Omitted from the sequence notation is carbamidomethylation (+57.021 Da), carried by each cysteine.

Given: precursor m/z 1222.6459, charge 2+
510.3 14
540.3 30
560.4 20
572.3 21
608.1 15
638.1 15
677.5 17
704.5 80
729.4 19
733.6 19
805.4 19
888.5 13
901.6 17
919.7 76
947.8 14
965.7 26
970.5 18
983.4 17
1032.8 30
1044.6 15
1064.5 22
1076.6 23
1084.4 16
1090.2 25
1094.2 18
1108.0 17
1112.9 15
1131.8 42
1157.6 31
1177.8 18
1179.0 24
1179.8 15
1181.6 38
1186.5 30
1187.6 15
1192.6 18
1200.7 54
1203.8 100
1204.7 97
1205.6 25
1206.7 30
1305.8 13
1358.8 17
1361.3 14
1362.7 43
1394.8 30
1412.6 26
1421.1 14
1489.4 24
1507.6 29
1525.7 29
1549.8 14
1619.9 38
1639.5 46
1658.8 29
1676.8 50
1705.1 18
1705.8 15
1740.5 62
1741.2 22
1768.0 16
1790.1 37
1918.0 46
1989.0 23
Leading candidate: NDLIAGAIGGTVGCLLNTPFDVVK
How sure: near certain
Mods: only the fixed ones; Formula: C108H178N28O34S; Mass error: -0.3 ppm; Intensity explained: 34%; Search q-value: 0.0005; Organism: Saccharomyces cerevisiae; Residues whose order the peaks leave open: N1-I4, G6-A7, G10-T11, C14-L15, P19-K24
Identified fragments: b5-NH3 at 510.3, b7-NH3 at 638.1, y6 at 704.5, y7 at 805.4, y8-H2O at 901.6, y8 at 919.7, b11 at 983.4, b12-H2O at 1064.5, y11 at 1305.8, y12 at 1362.7, b15 at 1412.6, b16-H2O at 1507.6, b16 at 1525.7, y15 at 1619.9, y16-H2O at 1658.8, y16 at 1676.8, y17 at 1790.1, y19 at 1918.0, y20 at 1989.0

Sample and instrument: Biological source: Saccharomyces cerevisiae. Conditions of this sample: run type: fraction series; material: mother cells; time: one synchronized cell cycle from virgin G1 cells; fraction: 3. Cleaved with trypsin. The instrument used was LTQ Orbitrap. Fragments were measured at unit resolution, so match them within 0.5 m/z.